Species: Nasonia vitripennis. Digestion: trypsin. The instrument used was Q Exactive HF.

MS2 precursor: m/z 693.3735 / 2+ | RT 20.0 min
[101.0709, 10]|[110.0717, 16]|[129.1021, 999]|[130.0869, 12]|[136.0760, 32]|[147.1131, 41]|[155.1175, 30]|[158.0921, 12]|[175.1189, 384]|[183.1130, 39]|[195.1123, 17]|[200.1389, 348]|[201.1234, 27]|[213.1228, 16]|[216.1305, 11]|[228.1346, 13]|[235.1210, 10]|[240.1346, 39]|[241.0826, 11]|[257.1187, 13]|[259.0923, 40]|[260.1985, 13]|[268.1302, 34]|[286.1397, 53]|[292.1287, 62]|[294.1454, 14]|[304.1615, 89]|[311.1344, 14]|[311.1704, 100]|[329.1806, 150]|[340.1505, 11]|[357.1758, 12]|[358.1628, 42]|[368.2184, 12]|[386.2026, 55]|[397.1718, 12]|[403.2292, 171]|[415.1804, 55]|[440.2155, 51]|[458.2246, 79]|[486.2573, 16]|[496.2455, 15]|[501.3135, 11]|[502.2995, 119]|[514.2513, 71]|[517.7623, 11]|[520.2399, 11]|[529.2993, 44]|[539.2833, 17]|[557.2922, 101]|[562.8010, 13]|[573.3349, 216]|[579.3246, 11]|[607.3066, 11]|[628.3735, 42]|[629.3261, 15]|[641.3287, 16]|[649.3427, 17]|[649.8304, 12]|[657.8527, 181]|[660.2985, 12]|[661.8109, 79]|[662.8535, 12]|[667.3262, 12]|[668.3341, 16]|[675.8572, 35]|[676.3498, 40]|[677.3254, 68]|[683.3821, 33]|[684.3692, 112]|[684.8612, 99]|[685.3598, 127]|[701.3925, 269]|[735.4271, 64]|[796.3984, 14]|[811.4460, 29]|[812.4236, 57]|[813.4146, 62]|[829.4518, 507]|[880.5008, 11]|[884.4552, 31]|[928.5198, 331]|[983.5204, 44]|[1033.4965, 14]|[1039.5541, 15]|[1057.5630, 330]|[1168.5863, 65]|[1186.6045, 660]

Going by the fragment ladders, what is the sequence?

The neutral mass calculated from the precursor m/z 693.3735 and charge 2+ is 1384.732 Da.

y ions, from the C-terminus, starting at water plus a proton (19.018):
y1 175.1189: +156.1011 = R
y2 304.1615: +129.0426 = E
y3 403.2292: +99.0677 = V
y4 502.2995: +99.0703 = V
y5 573.3349: +71.0354 = A
y6 701.3925: +128.0576 = Q
y7 829.4518: +128.0593 = Q
y8 928.5198: +99.0680 = V
y9 1057.5630: +129.0432 = E
y10 1186.6045: +129.0415 = E
From: last y ion; to: whole peptide (MH+); difference: 199.14 = a gap that may be A + K (this step gives no order)

b series, N-terminal end first, starting from the mass of a proton (1.007):
b2 200.1389: +199.1316 = a gap that may be A + K (this step gives no order)
b3 329.1806: +129.0417 = E
b4 458.2246: +129.0440 = E
b5 557.2922: +99.0676 = V
b7 813.4146: +256.1224 = possibly Q + Q
b9 983.5204: +170.1058 = a gap that may be A + V, or G + L/I (this step gives no order)
The last b ion falls 384.21 short of MH+ minus water, which corresponds to a gap, left open

Result: {199.1316}EEVQQAVVER, incomplete where a mass is shown.

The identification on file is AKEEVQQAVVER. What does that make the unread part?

199.1316: AK, 199.132 by calculation
Calculated mass 1384.731 Da; observed 1384.732 Da.

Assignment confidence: 0.99
Interpreted peaks: {"y10": 1186.60, "y7": 829.45, "y1": 175.12, "b2": 200.14, "y8": 928.52, "y9": 1057.56, "y6": 701.39, "y5": 573.33, "y11²⁺": 657.85, "y3": 403.23, "b3": 329.18, "parent-NH3²⁺ iso1": 685.36, "y4": 502.30, "parent-H2O²⁺": 684.37, "b5": 557.29, "b3-H2O": 311.17, "parent-NH3²⁺": 684.86, "y2": 304.16, "b4": 458.22, "y10-H2O": 1168.59, "b7": 813.41, "y7-NH3": 812.42, "y3-NH3": 386.20, "b4-H2O": 440.22, "a5": 529.30, "b9": 983.52, "int(EEV)": 358.16, "int(EE)": 259.09, "b2-NH3": 183.11, "y6-H2O": 683.38, "y7-H2O": 811.45, "b5-H2O": 539.28, "y11-NH3²⁺": 649.34, "int(KEEV)": 486.26, "y9-H2O": 1039.55, "int(VQ)": 228.13, "y1-NH3": 158.09, "int(EVQ)": 357.18, "int(EEV-H2O)": 340.15, "int(EE-H2O)": 241.08, "immonium Q": 101.07}